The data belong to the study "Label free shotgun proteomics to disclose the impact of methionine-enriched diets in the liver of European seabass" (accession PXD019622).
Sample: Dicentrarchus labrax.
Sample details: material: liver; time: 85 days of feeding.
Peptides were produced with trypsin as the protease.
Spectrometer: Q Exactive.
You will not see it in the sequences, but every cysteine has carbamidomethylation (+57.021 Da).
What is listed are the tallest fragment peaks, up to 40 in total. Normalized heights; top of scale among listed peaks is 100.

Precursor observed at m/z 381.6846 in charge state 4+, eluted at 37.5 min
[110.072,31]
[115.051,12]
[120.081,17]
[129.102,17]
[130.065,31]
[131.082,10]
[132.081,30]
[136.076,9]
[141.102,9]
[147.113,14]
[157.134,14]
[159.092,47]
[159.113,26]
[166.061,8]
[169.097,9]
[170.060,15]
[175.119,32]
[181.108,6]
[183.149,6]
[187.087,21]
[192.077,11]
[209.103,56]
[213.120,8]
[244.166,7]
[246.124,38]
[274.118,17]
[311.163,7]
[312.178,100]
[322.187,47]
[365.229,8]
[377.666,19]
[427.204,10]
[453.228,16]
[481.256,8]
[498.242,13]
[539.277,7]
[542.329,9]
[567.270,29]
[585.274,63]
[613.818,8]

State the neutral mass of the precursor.
The calculation (m/z − 1.00728) × 4 returns 1522.709 Da.

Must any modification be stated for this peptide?
No, none to report.

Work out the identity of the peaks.
175.119 [y1+ +R] | 312.178 [y2+ +H] | 427.204 [y3+ +D] | 498.242 [y4+ +A] | 585.274 [y5+ +S] | 209.103 [b2+ +AH] | 322.187 [b3+ +I] | 453.228 [b4+ +M] | 567.270 [b5+ +N] | 377.666 [y6-NH3++] | 181.108 [a2+] | 539.277 [a5+] | 246.124 [internal SW-CO] | 274.118 [internal SW] | 110.072 [imm(H)] | 159.092 [imm(W)]

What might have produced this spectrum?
{"AHIMNVSWSADHR": "very strong"}

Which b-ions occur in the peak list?
b2, b3, b4 and b5.

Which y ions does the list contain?
y1, y2, y3, y4 and y5.

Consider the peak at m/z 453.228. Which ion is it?
At m/z 453.228: b4+, corresponding to the first 4 residues (AHIM), charge 1+.

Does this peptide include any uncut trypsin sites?
None present.